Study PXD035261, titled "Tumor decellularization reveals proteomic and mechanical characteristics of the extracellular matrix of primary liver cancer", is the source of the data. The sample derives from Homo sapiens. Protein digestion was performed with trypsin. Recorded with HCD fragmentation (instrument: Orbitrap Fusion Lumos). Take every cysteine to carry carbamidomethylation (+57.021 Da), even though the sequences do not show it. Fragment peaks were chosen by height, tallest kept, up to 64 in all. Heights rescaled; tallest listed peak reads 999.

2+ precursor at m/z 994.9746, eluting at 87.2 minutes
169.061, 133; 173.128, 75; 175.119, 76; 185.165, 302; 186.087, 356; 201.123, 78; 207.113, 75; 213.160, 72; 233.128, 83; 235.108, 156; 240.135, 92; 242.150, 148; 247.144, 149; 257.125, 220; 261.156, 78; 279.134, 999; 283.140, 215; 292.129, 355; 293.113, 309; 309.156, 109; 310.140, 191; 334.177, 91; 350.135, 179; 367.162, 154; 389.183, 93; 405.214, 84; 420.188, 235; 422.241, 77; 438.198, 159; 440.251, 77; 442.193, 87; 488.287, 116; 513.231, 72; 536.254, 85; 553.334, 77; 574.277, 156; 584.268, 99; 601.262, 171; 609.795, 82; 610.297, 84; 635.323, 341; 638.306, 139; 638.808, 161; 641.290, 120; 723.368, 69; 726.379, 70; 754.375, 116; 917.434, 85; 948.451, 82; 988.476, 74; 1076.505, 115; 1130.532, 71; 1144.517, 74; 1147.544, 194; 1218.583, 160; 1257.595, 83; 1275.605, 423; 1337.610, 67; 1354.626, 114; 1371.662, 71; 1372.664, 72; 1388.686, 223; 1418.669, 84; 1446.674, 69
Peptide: VFLQM(+15.99)PSEQAAGLYAGQY
Match confidence: 0.99
Molecular formula: C90H133N21O28S
Mass error: -0.2 ppm
Bonds covered: 12 of 17
Species: Homo sapiens
Precursor neutral mass: 1987.935 Da
Cleavage: one end was not made by the enzyme
Peak identities:
169.061, 133 [?]; 173.128, 75 [?]; 175.119, 76 [?]; 185.165, 302 [?]; 186.087, 356 [?]; 201.123, 78 [?]; 207.113, 75 [?]; 213.160, 72 [?]; 233.128, 83 [?]; 235.108, 156 [?]; 240.135, 92 [?]; 242.150, 148 [int AGL]; 247.144, 149 [b2]; 257.125, 220 [int AGQ]; 261.156, 78 [?]; 279.134, 999 [?]; 283.140, 215 [?]; 292.129, 355 [y2-H2O]; 293.113, 309 [y2-NH3]; 309.156, 109 [?]; 310.140, 191 [y2]; 334.177, 91 [int GLY]; 350.135, 179 [y3-NH3]; 367.162, 154 [y3]; 389.183, 93 [int LQM(+15.99)]; 405.214, 84 [int AGLY]; 420.188, 235 [y4-H2O]; 422.241, 77 [?]; 438.198, 159 [y4]; 440.251, 77 [?]; 442.193, 87 [int PSEQ]; 488.287, 116 [b4]; 513.231, 72 [int PSEQA]; 536.254, 85 [int FLQM(+15.99)]; 553.334, 77 [?]; 574.277, 156 [?]; 584.268, 99 [int PSEQAA]; 601.262, 171 [y5]; 609.795, 82 [?]; 610.297, 84 [?]; 635.323, 341 [b5]; 638.306, 139 [?]; 638.808, 161 [?]; 641.290, 120 [?]; 723.368, 69 [?]; 726.379, 70 [?]; 754.375, 116 [?]; 917.434, 85 [?]; 948.451, 82 [b8]; 988.476, 74 [?]; 1076.505, 115 [b9]; 1130.532, 71 [?]; 1144.517, 74 [?]; 1147.544, 194 [b10]; 1218.583, 160 [b11]; 1257.595, 83 [?]; 1275.605, 423 [b12]; 1337.610, 67 [y13-NH3]; 1354.626, 114 [y13]; 1371.662, 71 [b13-NH3]; 1372.664, 72 [b13-NH3 13C]; 1388.686, 223 [b13]; 1418.669, 84 [?]; 1446.674, 69 [?]